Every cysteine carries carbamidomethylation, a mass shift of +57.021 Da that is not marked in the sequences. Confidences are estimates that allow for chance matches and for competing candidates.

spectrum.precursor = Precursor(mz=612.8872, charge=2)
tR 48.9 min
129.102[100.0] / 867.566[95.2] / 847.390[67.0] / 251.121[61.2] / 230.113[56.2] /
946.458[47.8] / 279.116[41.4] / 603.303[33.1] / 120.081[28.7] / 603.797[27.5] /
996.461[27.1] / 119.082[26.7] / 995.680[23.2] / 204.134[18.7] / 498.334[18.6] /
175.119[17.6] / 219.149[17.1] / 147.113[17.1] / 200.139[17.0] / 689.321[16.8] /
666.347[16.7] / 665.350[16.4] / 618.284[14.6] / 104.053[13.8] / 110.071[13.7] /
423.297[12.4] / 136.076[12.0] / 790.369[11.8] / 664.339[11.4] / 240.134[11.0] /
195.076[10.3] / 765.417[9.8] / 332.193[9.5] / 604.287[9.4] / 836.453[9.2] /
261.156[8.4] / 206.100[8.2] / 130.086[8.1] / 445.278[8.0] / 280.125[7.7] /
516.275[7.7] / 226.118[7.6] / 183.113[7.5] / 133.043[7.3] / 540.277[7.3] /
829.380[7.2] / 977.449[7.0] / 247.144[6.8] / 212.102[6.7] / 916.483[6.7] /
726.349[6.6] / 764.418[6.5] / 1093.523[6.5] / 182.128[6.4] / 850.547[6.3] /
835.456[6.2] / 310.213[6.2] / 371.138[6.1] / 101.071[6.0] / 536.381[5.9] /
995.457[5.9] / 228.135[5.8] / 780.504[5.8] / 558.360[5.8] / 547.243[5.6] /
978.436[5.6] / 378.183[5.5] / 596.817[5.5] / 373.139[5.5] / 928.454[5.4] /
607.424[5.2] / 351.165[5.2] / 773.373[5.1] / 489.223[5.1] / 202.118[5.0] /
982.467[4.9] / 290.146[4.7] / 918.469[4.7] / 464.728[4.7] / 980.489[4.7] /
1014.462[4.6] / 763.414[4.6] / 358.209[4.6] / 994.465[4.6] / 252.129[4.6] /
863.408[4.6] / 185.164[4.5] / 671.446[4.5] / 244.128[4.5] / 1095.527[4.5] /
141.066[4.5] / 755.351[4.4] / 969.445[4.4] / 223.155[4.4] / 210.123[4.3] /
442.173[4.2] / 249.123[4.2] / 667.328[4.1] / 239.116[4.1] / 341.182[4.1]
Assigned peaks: {"y1 +K": 147.113, "y2 +N": 261.156, "y3 +A": 332.193, "y4 +I": 445.278, "y5 +L": 558.360, "y6 +L": 671.446, "y8 +PV": 867.566, "y9²⁺ +K": 498.334, "b2 +TQ": 230.113, "b3 +K": 358.209, "b7": 780.504, "y1-H2O": 129.102, "y1-NH3": 130.086, "y2-NH3": 244.128, "y8-NH3": 850.547, "b2-H2O": 212.102, "b3-NH3": 341.182, "a2": 202.118, "int PVL": 310.213, "int PVLL": 423.297, "int PVLLI": 536.381, "Imm-Q": 101.071}
Peptide matches:
  TQKPVLLIANK (firm, 99%)
PTMs: none; Elemental formula: C56H101N15O15; Calculated mass: 1223.7602 Da; Precursor error: -0.3 ppm; Explained intensity: 30%; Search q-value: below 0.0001; Protein match: GTPase Der (der, A0A139LTP4); Neutral mass: 1223.760 Da; Order not shown by the fragments: T1-Q2, P4-V5
Probably mixed in: MFVGTAAQEDR, charge 2, m/z 612.79; its peaks: y1 175.119, b2 279.116, y2 290.146, b3 378.183, y4 547.243, y5 618.284, y6 689.321, y7 790.369, y8 847.390, y9 946.458, y10 1093.523

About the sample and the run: Peptides were produced with trypsin as the protease. Note that the data were acquired on Orbitrap Exploris 480 with HCD fragmentation.